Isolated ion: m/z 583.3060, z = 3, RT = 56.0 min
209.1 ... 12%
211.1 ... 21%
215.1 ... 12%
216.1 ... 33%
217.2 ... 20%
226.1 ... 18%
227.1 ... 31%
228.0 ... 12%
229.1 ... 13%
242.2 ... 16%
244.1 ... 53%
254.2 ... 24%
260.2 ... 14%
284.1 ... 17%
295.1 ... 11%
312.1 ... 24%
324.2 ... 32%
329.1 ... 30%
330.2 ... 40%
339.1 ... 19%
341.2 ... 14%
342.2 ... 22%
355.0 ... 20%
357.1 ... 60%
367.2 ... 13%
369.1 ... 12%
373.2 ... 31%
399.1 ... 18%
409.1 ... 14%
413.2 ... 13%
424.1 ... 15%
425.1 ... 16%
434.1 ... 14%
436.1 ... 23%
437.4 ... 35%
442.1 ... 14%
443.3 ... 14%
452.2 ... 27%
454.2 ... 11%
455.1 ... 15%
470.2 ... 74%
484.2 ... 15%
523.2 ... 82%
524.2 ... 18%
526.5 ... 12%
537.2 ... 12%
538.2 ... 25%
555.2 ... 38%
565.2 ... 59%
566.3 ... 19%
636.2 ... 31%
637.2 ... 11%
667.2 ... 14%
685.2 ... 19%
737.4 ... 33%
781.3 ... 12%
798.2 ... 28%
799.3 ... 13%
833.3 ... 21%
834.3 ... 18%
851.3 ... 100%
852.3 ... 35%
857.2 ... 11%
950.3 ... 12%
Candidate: NELITNLVNTLSTC[Carbamidomethyl]R, high, 99%
Molecular formula: C72H126N22O26S
Calculated monoisotopic mass: 1746.8934 Da
Precursor mass error: +1.6 ppm
Intensity explained: 42%
Bond coverage: 9 of 14
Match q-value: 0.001
Source protein: Catalase X (katX, P94377)
Residues: 473-487
Stretches of unproven order: N1-E2, T5-L7, T13-R15
Marked peaks: 436.1 -> y3; 523.2 -> y4; 636.2 -> y5; 737.4 -> y6; 369.1 -> y6²⁺; 851.3 -> y7; 950.3 -> y8; 244.1 -> b2; 357.1 -> b3; 470.2 -> b4; 339.1 -> b3-H2O; 452.2 -> b4-H2O; 216.1 -> a2; 329.1 -> a3; 524.2 -> y4 13C; 637.2 -> y5 13C; 852.3 -> y7 13C

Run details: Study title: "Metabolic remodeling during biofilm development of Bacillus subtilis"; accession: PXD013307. The biological source of the sample is Bacillus subtilis subsp. subtilis NCIB 3610 = ATCC 6051 = DSM 10. Sample details: strain: NCIB 3610; material: pellicle biofilm cells; time: 32 h. enzyme=trypsin. Frag. method: HCD. Low-resolution MS/MS; allow 0.5 m/z on fragment masses.